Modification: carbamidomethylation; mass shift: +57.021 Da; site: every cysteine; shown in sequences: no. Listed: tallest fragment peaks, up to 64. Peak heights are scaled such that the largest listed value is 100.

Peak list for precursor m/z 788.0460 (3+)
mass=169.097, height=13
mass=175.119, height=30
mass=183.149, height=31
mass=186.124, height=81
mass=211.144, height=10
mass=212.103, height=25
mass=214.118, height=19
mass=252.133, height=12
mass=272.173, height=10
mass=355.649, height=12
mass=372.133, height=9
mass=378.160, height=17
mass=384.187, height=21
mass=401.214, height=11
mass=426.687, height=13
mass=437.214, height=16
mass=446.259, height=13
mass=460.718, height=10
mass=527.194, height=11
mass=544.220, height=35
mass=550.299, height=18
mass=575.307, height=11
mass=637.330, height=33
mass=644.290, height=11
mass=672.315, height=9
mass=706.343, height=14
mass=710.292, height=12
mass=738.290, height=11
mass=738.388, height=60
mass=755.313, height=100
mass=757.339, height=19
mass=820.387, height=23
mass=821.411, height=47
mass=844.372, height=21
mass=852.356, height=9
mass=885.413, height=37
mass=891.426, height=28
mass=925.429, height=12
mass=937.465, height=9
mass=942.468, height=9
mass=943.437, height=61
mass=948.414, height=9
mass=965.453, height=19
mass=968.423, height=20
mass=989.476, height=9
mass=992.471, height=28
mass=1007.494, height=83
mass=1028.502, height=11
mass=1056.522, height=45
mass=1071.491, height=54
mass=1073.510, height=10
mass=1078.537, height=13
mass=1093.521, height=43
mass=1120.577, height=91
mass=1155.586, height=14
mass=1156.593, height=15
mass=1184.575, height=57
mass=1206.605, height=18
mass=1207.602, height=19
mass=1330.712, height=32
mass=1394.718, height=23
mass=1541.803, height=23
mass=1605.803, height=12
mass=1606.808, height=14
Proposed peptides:
* NVPTANCPNPILWM(ox)TSLFDR (prob. 99%)
Monoisotopic mass: 2361.1246 Da | Precursor error: -3.6 ppm | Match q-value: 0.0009 | Protein: NAD-dependent epimerase/dehydratase domain-containing protein (MEDL_32712, A0A8S3SEA7) | Position in protein: 282-301 | Species: Mytilus edulis | Neutral mass: 2361.116 Da | Termini: one end was not made by the enzyme
Fragment assignments: 175.119 -> y1; 437.214 -> y3; 550.299 -> y4; 637.330 -> y5; 885.413 -> y7; 1071.491 -> y8; 1184.575 -> y9; 1394.718 -> y11; 1605.803 -> y13; 214.118 -> b2; 968.423 -> b9; 821.411 -> y7-CH4SO; 1007.494 -> y8-CH4SO; 1120.577 -> y9-CH4SO; 1330.712 -> y11-CH4SO; 1541.803 -> y13-CH4SO; 186.124 -> a2; 372.133 -> int NCP; 384.187 -> int PTAN; 544.220 -> int PTANC; 1606.808 -> y13 13C

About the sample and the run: This sample is of Mytilus edulis origin. The study tests how isolated mitochondria of the blue mussel respond to acute hypoxia-reoxygenation stress (10 min anoxia then 15 min reoxygenation) compared with normoxic controls. Enriched mitochondrial phosphoproteins were analysed by label-free LC-MS/MS in five biological replicates per condition. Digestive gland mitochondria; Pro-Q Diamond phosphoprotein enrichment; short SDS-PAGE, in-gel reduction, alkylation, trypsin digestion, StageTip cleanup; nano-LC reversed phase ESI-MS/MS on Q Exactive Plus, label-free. Experimental condition: material: digestive gland mitochondria; extract: phosphoprotein enrichment; treatment: hypoxia-reoxygenation (10 min anoxia, 15 min reoxygenation). The peptides result from digestion with trypsin.